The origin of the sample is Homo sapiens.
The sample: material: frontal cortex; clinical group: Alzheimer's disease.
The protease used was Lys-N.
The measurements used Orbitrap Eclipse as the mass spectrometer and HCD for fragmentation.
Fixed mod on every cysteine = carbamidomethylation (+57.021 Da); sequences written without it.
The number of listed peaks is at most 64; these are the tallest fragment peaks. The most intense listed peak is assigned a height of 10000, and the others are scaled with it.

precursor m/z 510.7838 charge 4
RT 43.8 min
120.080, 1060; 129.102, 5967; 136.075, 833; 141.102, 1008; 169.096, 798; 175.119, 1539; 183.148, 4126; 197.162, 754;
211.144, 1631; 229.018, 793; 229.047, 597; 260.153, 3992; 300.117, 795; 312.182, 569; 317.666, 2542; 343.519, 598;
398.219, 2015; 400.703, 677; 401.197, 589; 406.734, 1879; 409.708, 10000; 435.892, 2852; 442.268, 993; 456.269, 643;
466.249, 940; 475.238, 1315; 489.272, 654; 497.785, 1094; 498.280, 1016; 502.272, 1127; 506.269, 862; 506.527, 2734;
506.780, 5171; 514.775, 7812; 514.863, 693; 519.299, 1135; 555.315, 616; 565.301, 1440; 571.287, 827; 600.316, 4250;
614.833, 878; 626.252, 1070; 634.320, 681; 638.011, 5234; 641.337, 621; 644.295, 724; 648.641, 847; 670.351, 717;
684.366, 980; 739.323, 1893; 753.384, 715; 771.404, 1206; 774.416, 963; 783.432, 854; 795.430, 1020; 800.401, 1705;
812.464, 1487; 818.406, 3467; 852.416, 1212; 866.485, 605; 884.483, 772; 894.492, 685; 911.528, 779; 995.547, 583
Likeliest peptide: KIGRIEDVTPIPSDSTRR (99%)
Calculated monoisotopic mass: 2039.1124 Da | Error: -3.1 ppm | Share of listed intensity explained: 71% | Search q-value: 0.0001 | Protein match: Small ribosomal subunit protein uS11 (RPS14, P62263) | Position in protein: 125-142 | Neutral mass: 2039.106 Da
Matched peaks:
120.080, 1060 = ?; 129.102, 5967 = ?; 136.075, 833 = ?; 141.102, 1008 = b3-H2O 2+; 169.096, 798 = ?; 175.119, 1539 = y1; 183.148, 4126 = int PI-CO; 197.162, 754 = ?;
211.144, 1631 = int PI; 229.018, 793 = ?; 229.047, 597 = ?; 260.153, 3992 = y4 2+; 300.117, 795 = int PSD; 312.182, 569 = ?; 317.666, 2542 = y5 2+; 343.519, 598 = y9 3+;
398.219, 2015 = b7-NH3 2+; 400.703, 677 = y7-H2O 2+; 401.197, 589 = y7-NH3 2+; 406.734, 1879 = b7 2+; 409.708, 10000 = y7 2+; 435.892, 2852 = ?; 442.268, 993 = ?; 456.269, 643 = b8 2+;
466.249, 940 = y8 2+; 475.238, 1315 = ?; 489.272, 654 = ?; 497.785, 1094 = b9-H2O 2+; 498.280, 1016 = b9-NH3 2+; 502.272, 1127 = y4-NH3; 506.269, 862 = y9-NH3 2+; 506.527, 2734 = prec-NH3 4+;
506.780, 5171 = prec-NH3 4+ isotope; 514.775, 7812 = y9 2+; 514.863, 693 = ?; 519.299, 1135 = y4; 555.315, 616 = b10 2+; 565.301, 1440 = y10 2+; 571.287, 827 = ?; 600.316, 4250 = y16 3+;
614.833, 878 = y11 2+; 626.252, 1070 = ?; 634.320, 681 = y5; 638.011, 5234 = y17 3+; 641.337, 621 = ?; 644.295, 724 = int PSDSTR; 648.641, 847 = ?; 670.351, 717 = ?;
684.366, 980 = ?; 739.323, 1893 = ?; 753.384, 715 = ?; 771.404, 1206 = ?; 774.416, 963 = ?; 783.432, 854 = ?; 795.430, 1020 = b7-NH3; 800.401, 1705 = y7-H2O;
812.464, 1487 = b7; 818.406, 3467 = y7; 852.416, 1212 = ?; 866.485, 605 = ?; 884.483, 772 = ?; 894.492, 685 = b8-NH3; 911.528, 779 = b8; 995.547, 583 = b9-NH3